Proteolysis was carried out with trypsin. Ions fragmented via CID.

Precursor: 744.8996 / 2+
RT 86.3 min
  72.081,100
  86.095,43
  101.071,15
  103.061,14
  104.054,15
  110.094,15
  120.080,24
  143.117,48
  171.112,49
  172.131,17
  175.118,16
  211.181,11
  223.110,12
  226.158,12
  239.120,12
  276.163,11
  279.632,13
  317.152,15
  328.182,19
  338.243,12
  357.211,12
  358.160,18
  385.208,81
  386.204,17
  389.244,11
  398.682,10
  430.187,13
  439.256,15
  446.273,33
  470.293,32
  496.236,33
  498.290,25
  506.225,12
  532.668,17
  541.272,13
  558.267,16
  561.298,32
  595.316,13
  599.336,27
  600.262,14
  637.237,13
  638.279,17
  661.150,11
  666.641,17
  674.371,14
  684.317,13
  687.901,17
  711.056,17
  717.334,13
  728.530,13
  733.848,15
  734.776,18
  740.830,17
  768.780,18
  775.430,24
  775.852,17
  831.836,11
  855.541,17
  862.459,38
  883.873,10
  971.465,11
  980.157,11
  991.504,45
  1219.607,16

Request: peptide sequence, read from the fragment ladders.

The neutral mass of the precursor (m/z 744.8996, 2+) is 1487.785 Da.

Start at 19.018 (water plus a proton) and follow the y series from the C-terminus:
y1 175.118: +156.100 = R
y2 276.163: +101.045 = T
y3 389.244: +113.081 = L/I
y4 446.273: +57.029 = G
y5 561.298: +115.025 = D
y6 674.371: +113.073 = L/I
y7 775.430: +101.059 = T
y8 862.459: +87.029 = S
y9 991.504: +129.045 = E
y11 1219.607: +228.103 = tentatively D + L/I, or E + V, or M + P, or N + N, order unknown
Last y -> MH+ (whole peptide): 269.18 = tentatively L/I + R, order unknown

From the N-terminus, the b series, with one proton (1.007) as its origin:
b2 171.112: +170.105 = tentatively A + V, or G + L/I, order unknown
b4 385.208: +214.096 = tentatively D + V, order unknown
b5 498.290: +113.082 = L/I

Between the cleavages of b 171.112 and y 1219.607, by the precursor mass: 99.08 = V
Between the cleavages of b 385.208 and y 1219.607, by the precursor mass: 115.02 = D

Result: <gap 170.105>VDLESTLDGLTR, incomplete where a mass is shown. Read L as L or I.

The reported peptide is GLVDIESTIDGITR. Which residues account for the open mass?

170.105 Da is GL, whose residues add up to 170.106.
The peptide's calculated mass is 1487.783 Da.

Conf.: firm, 99%
Annotation:
- imm(V), 72.081
- imm(L/I), 86.095
- a2, 143.117
- b2, 171.112
- y1, 175.118
- y2, 276.163
- internal LVD, 328.182
- a4, 357.211
- internal DIE, 358.160
- b4, 385.208
- y3, 389.244
- y4, 446.273
- a5, 470.293
- b5, 498.290
- y5, 561.298
- y6, 674.371
- y7, 775.430
- y8, 862.459
- y9, 991.504
- y11, 1219.607